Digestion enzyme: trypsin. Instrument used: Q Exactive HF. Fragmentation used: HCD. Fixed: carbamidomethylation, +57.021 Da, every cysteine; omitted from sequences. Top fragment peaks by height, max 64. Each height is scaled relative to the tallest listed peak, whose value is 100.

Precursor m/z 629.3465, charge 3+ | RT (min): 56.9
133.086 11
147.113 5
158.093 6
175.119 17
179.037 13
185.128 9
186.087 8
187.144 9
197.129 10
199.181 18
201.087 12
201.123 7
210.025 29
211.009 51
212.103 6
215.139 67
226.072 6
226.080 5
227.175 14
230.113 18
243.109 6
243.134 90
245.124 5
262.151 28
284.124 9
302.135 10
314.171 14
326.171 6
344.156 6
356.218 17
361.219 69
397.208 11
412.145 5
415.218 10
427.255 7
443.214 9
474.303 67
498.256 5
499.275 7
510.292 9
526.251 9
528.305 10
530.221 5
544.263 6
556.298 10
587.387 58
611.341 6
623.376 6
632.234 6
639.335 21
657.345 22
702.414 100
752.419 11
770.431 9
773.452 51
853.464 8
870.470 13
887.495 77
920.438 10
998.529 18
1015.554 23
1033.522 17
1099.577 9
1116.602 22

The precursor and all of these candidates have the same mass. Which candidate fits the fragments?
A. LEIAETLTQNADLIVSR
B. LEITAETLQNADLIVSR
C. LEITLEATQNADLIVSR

Result: A, LEIAETLTQNADLIVSR. Count of matched b and y ions: 16 for A, 13 for B and 13 for C.

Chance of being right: 99%
Identified fragments:
m/z 158.093: y1-NH3
m/z 175.119: y1
m/z 185.128: internal IA
m/z 186.087: internal NA
m/z 199.181: internal LI-CO
m/z 201.087: internal AE
m/z 212.103: internal TQ-H2O
m/z 215.139: a2
m/z 227.175: internal LI
m/z 230.113: internal TQ
m/z 243.109: internal QN
m/z 243.134: b2
m/z 245.124: y2-NH3
m/z 262.151: y2
m/z 284.124: internal AET-H2O
m/z 302.135: internal AET
m/z 314.171: internal EIA
m/z 344.156: internal TQN
m/z 356.218: b3
m/z 361.219: y3
m/z 415.218: internal IAET
m/z 427.255: b4
m/z 443.214: internal EIAE
m/z 474.303: y4
m/z 499.275: y9-H2O++
m/z 528.305: a5
m/z 556.298: b5
m/z 587.387: y5
m/z 639.335: b6-H2O
m/z 657.345: b6
m/z 702.414: y6
m/z 752.419: b7-H2O
m/z 770.431: b7
m/z 773.452: y7
m/z 853.464: b8-H2O
m/z 870.470: y8-NH3
m/z 887.495: y8
m/z 998.529: y9-NH3
m/z 1015.554: y9
m/z 1099.577: y10-NH3
m/z 1116.602: y10